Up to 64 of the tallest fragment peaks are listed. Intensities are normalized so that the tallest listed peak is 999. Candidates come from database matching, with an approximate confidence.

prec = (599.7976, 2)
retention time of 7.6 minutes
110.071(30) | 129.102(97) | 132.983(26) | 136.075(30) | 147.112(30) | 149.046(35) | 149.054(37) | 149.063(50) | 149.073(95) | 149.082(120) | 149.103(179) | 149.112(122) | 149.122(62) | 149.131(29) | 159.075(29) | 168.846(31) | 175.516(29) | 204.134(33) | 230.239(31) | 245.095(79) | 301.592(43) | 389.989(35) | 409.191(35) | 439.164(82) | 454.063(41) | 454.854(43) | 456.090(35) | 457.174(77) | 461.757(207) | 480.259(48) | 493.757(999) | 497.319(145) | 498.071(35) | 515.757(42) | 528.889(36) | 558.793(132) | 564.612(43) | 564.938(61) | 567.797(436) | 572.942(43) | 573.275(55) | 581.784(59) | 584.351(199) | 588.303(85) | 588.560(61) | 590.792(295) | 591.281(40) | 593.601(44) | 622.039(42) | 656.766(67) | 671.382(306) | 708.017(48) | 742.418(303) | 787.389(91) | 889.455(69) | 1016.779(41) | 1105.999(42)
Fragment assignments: 147.112 -> y1 | 497.319 -> y4 | 584.351 -> y5 | 671.382 -> y6 | 742.418 -> y7 | 889.455 -> y8 | 493.757 -> y9(2+) | 457.174 -> b4 | 129.102 -> y1-18 | 461.757 -> y9-64(2+) | 439.164 -> b4-18 | 567.797 -> prec-64(2+) | 590.792 -> prec-18(2+) | 591.281 -> prec-17(2+) | 159.075 -> internal AS | 245.095 -> internal PM(ox)
Candidates:
  (pyro)-QTPM(ox)ASSPRPK (high)
PTMs: cyclisation to pyroglutamate on the N-terminus and oxidation on M4
Molecular formula: C50H83N15O17S
Monoisotopic mass: 1197.5812 Da
Mass error: -0.5 ppm
Backbone bonds with an ion: 7 of 10
Source protein: Heterochromatin protein 1-binding protein 3 (HP1BP3, Q5SSJ5)
Precursor neutral mass: 1197.581 Da
Residues whose order the peaks leave open: Q1-T2, P8-P10

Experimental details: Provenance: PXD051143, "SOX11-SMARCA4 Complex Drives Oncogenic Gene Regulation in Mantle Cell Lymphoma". The sample originates from Homo sapiens. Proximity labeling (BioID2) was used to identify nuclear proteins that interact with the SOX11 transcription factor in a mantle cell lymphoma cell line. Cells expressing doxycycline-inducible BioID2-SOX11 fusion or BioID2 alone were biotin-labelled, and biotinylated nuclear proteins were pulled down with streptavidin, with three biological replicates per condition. The sample: strain: JVM2; material: nuclear protein extract; genotype: BioID2-SOX11 fusion; treatment: doxycycline 0.1 ug/mL and biotin 50 uM; time: 24 h; extract: streptavidin pull-down of biotinylated proteins. Digest: trypsin. Acquisition: HCD on Orbitrap Fusion Lumos.